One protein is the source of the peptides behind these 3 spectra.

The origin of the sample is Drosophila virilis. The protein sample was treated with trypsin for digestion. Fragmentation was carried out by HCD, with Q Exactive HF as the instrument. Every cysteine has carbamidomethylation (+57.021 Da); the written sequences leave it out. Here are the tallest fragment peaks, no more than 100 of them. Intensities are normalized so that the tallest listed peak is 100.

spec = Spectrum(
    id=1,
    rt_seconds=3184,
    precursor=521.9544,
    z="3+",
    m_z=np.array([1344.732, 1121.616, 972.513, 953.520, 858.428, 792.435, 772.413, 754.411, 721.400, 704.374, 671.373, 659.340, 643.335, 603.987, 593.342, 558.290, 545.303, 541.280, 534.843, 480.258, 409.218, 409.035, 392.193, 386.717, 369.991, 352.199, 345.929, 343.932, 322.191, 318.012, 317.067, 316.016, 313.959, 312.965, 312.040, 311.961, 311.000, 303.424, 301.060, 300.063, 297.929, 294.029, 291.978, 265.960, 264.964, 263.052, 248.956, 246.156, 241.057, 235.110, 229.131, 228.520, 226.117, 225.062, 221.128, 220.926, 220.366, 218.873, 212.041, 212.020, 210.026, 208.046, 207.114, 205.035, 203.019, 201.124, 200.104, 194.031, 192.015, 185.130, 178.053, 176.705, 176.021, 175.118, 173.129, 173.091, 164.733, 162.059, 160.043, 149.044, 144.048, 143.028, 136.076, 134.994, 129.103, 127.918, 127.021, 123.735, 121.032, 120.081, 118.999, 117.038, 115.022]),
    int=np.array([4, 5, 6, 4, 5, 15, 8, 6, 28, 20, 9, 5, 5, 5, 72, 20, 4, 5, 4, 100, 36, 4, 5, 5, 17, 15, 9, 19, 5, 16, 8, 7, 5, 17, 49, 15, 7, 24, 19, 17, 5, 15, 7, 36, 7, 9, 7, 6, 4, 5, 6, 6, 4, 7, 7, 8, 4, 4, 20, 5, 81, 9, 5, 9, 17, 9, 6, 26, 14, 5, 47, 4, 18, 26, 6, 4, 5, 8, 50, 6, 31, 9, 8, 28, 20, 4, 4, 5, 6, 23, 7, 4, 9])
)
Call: LSNKDITAQIAYAR, 0.99
Interpreted peaks:
136.076 immonium Y
173.129 a(2)
175.118 y(1)
201.124 b(2)
229.131 y(2)-NH3
246.156 y(2)
386.717 b(7)++
392.193 y(3)-NH3
409.218 y(3)
480.258 y(4)
558.290 b(5)
593.342 y(5)
671.373 b(6)
704.374 y(6)-NH3
721.400 y(6)
754.411 b(7)-H2O
772.413 b(7)
792.435 y(7)
953.520 b(9)-H2O

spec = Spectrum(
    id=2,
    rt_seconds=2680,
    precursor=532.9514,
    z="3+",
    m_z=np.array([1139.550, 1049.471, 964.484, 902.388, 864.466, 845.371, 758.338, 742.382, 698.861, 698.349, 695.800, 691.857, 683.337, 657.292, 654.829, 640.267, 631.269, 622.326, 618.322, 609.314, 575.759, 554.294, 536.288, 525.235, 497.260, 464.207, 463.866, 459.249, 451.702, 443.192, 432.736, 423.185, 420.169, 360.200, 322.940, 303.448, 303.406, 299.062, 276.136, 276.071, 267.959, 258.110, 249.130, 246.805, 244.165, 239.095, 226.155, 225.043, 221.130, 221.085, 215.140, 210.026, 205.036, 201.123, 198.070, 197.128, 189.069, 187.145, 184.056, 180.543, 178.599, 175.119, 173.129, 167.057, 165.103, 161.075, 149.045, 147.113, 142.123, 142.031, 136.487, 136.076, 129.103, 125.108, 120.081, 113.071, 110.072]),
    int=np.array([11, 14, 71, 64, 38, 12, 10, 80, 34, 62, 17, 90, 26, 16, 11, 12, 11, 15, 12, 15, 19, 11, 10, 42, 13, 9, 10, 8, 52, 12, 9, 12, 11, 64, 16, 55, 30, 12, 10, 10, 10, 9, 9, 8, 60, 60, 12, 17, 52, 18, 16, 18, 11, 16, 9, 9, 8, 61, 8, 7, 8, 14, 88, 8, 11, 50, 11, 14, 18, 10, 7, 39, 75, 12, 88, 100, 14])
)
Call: LTFQDKNKYNTPK, 0.99
Interpreted peaks:
120.081 immonium F
129.103 y(1)-H2O
136.076 immonium Y
147.113 y(1)
187.145 a(2)
197.128 b(2)-H2O
215.140 b(2)
221.130 y(4)-H2O++
226.155 y(2)-H2O
244.165 y(2)
432.736 y(7)++
459.249 y(4)
554.294 y(9)++
609.314 y(10)-H2O++
618.322 y(10)++
622.326 y(5)
683.337 y(11)-NH3++
691.857 y(11)++
742.382 y(12)++
864.466 y(7)
Probable second peptide in the scan: GMQETFGSTCHGAGR/3 at m/z 532.56, with y(1) 175.119, b(2) 189.069, y(4) 360.200, y(5) 497.260, y(6) 657.292, y(7) 758.338, y(8) 845.371, y(9) 902.388

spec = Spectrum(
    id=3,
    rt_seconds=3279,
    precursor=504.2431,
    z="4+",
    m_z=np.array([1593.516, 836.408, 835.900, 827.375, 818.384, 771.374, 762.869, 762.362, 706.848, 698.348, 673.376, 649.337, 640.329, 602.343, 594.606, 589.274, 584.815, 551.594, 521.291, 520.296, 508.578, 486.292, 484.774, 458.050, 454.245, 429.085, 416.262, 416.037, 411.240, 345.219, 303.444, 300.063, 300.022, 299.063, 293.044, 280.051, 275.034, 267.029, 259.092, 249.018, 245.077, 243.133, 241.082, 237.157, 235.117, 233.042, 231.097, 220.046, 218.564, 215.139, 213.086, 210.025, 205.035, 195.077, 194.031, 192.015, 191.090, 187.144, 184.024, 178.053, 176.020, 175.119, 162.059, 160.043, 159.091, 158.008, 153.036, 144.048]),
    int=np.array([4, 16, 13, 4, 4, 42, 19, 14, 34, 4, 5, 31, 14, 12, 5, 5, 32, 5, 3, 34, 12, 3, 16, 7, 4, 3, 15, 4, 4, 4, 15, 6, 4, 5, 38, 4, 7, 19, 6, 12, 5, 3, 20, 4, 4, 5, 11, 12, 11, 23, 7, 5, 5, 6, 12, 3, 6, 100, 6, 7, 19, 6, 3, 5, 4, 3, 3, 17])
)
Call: TLEEEDEEAFKRQFSR, 0.99
Interpreted peaks:
175.119 y(1)
187.144 a(2)
215.139 b(2)
231.097 int. EE-CO
241.082 int. EE-H2O
243.133 int. LE
245.077 int. ED
259.092 int. EE
411.240 y(6)++
484.774 y(7)++
520.296 y(8)++
584.815 y(9)++
640.329 y(10)-H2O++
649.337 y(10)++
706.848 y(11)++
762.362 y(12)-H2O++
762.869 y(12)-H2O++ isotope
771.374 y(12)++
827.375 y(13)-NH3++

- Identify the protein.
  Large ribosomal subunit protein uL18 (Dvir\GJ15046, A0A0Q9WH39).

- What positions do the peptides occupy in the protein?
  LTFQDKNKYNTPK (36-48), LSNKDITAQIAYAR (55-68), TLEEEDEEAFKRQFSR (210-225).

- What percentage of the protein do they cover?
  Residues covered: 43; residues in the protein: 299; coverage: 14%.